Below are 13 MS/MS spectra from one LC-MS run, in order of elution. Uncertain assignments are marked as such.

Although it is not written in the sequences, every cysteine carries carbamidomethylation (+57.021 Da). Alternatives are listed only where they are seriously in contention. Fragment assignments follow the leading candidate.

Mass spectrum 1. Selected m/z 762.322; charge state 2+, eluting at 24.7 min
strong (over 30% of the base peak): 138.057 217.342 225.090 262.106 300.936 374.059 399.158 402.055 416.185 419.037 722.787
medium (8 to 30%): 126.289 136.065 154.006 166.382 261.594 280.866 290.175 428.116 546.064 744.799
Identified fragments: nothing assigned
Ranked matches: none found

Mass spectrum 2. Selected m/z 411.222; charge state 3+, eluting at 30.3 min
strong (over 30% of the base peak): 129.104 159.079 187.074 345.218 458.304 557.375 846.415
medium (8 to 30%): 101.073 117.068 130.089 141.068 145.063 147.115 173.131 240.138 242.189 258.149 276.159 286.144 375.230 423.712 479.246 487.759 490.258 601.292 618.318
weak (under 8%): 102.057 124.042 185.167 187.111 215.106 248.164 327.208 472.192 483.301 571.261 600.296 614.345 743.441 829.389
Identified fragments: 147.12 -> y1; 276.16 -> y2; 846.42 -> y6; 423.71 -> y6++; 258.15 -> b5++; 129.10 -> y1-H2O; 130.09 -> y1-NH3; 829.39 -> y6-NH3; 102.06 -> immonium E
Ranked matches:
1. GKSLEFFFEK (65%)

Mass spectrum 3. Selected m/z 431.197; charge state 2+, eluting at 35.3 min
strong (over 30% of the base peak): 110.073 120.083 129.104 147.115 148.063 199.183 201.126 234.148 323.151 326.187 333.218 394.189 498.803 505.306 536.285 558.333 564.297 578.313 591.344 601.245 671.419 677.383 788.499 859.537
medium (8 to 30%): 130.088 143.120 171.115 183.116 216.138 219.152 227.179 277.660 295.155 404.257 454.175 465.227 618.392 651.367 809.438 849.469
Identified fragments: 148.06 -> y1; 454.18 -> b5; 601.25 -> b6; 110.07 -> immonium H; 120.08 -> immonium F
Ranked matches:
1. HSGGDFIE (50%)

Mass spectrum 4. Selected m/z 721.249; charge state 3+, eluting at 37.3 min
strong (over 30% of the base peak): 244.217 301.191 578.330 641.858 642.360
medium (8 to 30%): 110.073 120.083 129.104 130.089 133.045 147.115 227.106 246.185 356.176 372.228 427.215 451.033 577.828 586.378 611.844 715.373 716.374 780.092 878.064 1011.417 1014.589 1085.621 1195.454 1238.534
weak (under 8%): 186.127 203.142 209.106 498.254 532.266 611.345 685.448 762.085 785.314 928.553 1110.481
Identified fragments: nothing assigned
Ranked matches: none found

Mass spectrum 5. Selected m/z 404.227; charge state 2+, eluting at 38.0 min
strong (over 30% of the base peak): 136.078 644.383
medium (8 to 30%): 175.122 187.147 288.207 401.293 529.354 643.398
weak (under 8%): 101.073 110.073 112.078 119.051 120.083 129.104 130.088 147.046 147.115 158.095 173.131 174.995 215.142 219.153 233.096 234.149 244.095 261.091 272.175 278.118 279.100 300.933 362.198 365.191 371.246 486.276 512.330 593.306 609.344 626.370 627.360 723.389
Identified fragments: 147.12 -> y1; 234.15 -> y2; 365.19 -> y3; 593.31 -> y5; 215.14 -> b2; 129.10 -> y1-H2O; 130.09 -> y1-NH3; 187.15 -> a2
Ranked matches:
1. TIIDMSK (65%)

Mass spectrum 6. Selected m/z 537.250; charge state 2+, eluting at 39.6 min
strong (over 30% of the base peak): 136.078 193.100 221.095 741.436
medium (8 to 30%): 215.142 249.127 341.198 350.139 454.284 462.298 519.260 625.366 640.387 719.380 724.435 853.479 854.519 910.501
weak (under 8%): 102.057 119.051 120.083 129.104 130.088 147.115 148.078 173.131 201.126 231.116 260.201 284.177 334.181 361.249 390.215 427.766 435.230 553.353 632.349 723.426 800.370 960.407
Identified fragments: 800.37 -> y6; 960.41 -> y7; 120.08 -> immonium F; 136.08 -> immonium Y
Ranked matches:
1. ICDEYFAR (30%)

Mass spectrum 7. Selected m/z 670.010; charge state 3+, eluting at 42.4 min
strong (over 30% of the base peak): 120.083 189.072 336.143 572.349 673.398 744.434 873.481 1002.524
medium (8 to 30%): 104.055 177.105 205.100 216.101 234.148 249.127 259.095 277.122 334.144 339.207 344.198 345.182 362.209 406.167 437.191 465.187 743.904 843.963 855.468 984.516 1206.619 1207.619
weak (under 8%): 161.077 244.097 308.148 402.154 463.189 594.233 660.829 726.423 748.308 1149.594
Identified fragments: nothing assigned
Ranked matches: not identified

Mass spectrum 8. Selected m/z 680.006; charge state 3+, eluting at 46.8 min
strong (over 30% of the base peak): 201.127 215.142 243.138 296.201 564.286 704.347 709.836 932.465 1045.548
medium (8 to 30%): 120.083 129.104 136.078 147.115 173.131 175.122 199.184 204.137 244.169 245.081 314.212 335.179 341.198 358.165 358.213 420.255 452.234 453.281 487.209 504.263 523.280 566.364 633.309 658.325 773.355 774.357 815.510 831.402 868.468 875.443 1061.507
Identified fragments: nothing assigned
Ranked matches: no peptide assigned

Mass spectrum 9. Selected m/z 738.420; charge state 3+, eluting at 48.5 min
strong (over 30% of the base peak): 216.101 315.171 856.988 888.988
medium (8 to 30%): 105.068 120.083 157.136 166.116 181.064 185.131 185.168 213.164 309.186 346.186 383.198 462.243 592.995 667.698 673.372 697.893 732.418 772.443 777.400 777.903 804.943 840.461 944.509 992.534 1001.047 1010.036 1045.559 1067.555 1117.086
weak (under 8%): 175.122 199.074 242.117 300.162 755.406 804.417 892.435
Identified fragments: 175.12 -> y1; 166.12 -> y2++; 1001.05 -> y17++; 213.16 -> b2; 992.53 -> y17-NH3++; 185.17 -> a2; 732.42 -> prec-H2O+++
Ranked matches:
1. VLTAENVMIRPTTIDIDRR (25%)

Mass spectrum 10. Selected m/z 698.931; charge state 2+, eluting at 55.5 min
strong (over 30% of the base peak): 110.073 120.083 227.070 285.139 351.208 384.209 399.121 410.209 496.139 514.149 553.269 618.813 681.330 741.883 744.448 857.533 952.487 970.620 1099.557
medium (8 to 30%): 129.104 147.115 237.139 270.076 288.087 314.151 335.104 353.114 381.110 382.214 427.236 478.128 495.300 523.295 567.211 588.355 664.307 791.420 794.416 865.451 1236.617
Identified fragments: 147.12 -> y1; 588.36 -> y5; 427.24 -> b4; 129.10 -> y1-H2O; 410.21 -> b4-NH3; 523.30 -> b5-NH3
Ranked matches:
1. INAQIRIAQKNK (60%)

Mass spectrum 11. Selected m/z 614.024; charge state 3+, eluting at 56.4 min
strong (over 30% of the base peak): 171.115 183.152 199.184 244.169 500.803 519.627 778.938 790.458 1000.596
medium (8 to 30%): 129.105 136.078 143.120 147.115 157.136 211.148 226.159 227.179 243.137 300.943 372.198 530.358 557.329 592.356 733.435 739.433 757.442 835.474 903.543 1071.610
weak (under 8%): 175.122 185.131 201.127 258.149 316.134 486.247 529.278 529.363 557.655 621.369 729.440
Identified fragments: nothing assigned
Ranked matches: no peptide assigned

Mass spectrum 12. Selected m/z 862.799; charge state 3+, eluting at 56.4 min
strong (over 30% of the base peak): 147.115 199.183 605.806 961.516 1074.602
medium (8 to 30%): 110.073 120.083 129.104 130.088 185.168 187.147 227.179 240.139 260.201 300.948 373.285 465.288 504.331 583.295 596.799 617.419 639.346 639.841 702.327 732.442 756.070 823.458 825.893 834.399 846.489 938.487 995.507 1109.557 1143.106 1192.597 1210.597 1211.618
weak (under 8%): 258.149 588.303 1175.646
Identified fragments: nothing assigned
Ranked matches: none found

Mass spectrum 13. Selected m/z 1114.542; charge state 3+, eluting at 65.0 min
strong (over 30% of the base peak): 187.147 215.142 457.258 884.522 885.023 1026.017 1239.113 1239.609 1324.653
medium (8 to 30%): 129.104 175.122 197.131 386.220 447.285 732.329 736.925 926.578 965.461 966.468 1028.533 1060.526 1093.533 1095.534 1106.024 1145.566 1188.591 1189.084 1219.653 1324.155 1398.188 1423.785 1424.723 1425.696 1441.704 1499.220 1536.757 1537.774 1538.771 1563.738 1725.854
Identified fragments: nothing assigned
Ranked matches: unidentified

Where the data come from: Digestion of the proteins employed trypsin. Instrument and fragmentation method: Q Exactive HF-X, HCD.